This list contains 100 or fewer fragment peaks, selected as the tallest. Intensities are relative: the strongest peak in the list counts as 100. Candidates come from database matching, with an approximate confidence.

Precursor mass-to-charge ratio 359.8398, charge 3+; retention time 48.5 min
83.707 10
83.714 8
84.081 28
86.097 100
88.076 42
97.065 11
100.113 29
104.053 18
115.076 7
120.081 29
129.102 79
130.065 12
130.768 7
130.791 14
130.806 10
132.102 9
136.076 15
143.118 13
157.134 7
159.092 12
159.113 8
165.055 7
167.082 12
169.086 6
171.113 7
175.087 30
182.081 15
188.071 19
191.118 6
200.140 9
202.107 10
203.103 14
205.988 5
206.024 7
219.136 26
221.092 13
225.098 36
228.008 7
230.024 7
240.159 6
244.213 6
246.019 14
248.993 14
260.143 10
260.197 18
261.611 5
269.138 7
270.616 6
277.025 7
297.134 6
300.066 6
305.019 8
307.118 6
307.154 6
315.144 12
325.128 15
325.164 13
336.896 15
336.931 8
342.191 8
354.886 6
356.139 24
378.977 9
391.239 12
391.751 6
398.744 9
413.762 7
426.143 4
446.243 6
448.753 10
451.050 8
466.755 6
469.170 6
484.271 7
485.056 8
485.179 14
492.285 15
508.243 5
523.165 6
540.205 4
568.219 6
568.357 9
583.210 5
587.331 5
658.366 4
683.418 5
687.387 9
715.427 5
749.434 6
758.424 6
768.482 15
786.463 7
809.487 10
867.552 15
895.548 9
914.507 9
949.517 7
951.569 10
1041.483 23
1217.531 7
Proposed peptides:
  SHMETTMKL (very strong)
Modified residues: none
Theoretical neutral mass: 1076.4995 Da
Matched intensity: 22%
Bonds covered: 7 of 8
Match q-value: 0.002
Protein: THO complex subunit 5 (THOC5, Q13769)
Residues: 470-478
Annotated peaks: 84.081 = imm K-NH3; 86.097 = imm L/I; 104.053 = imm M; 132.102 = y1; 225.098 = b2; 260.197 = y2; 356.139 = b3; 391.239 = y3; 485.179 = b4; 492.285 = y4; 568.219 = b5-H2O

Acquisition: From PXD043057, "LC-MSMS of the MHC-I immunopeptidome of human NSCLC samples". Species sampled: Homo sapiens. Sample conditions: material: lung tumor tissue; clinical group: non-small cell lung carcinoma; extract: MHC class I immunoprecipitation (W6/32), eluted peptides. Digestion protocol: none (no protease). Instrument used: orbitrap.